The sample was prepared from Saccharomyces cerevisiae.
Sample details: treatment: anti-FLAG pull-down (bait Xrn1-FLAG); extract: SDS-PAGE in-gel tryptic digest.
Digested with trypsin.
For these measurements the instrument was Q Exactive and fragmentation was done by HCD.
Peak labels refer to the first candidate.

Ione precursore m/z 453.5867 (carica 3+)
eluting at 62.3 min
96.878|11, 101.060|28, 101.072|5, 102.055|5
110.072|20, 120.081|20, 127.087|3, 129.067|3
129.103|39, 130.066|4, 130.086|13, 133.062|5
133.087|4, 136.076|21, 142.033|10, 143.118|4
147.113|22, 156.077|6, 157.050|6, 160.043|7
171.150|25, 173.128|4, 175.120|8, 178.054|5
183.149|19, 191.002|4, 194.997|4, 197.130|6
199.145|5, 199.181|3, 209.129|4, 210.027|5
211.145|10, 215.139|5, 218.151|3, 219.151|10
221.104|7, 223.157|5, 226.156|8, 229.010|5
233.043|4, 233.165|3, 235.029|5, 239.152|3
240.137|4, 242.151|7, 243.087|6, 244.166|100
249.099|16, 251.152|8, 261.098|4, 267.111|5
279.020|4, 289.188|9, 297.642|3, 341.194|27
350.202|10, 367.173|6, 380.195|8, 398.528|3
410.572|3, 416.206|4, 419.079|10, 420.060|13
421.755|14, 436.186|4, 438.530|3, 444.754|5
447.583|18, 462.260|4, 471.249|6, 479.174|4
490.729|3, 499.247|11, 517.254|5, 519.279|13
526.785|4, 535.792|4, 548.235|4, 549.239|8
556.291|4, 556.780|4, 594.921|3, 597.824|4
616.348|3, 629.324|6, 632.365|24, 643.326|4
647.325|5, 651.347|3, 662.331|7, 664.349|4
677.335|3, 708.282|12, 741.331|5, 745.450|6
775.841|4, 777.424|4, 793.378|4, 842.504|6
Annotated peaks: 102.06 -> a1 | 110.07 -> immonium H | 129.10 -> y1-H2O | 130.09 -> y1-NH3 | 147.11 -> y1 | 218.15 -> y2 | 249.10 -> b2-H2O | 267.11 -> b2 | 289.19 -> y3 | 380.20 -> b3 | 410.57 -> y11+++ | 421.76 -> y8++ | 447.58 -> parent-H2O+++ | 462.26 -> b8-H2O++ | 499.25 -> b4-H2O | 517.25 -> b4 | 519.28 -> y5 | 526.79 -> b9-H2O++ | 535.79 -> b9++ | 597.82 -> b11-H2O++ | 632.37 -> y6 | 745.45 -> y7 | 842.50 -> y8
Peptide call: EHIHPIITEAAK
Confidence: very strong
Explained intensity: 29% | Bond coverage: 10 of 11 | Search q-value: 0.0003 | Source protein: DNA replication licensing factor MCM4 (MCM4, P30665) | Species: Saccharomyces cerevisiae